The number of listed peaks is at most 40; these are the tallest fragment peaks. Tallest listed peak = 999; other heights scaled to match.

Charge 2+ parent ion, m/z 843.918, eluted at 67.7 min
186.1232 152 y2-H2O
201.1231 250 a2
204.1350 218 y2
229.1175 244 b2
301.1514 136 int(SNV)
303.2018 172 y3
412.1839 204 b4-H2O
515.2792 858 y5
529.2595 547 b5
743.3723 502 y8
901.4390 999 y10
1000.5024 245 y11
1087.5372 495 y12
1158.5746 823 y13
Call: DLSNVASVSAGGNPDVGK - confident, 99%
Modifications: none | Elemental formula: C69H115N21O28 | Explained intensity: 100% | Species: Chlamydomonas reinhardtii

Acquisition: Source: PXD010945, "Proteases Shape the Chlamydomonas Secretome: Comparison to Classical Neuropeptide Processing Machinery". The sample derives from Chlamydomonas reinhardtii. Soluble secretome of mating Chlamydomonas reinhardtii gametes (plus and minus mixed) was analysed to find proteases and cleaved extracellular matrix proteins such as pherophorins. Proteins were fractionated by SDS-PAGE gel slices and identified by LC-MS/MS. Runs are replicate secretome preparations without a comparison between conditions. Proteins were digested with trypsin. The mass spectrometer was Orbitrap Fusion.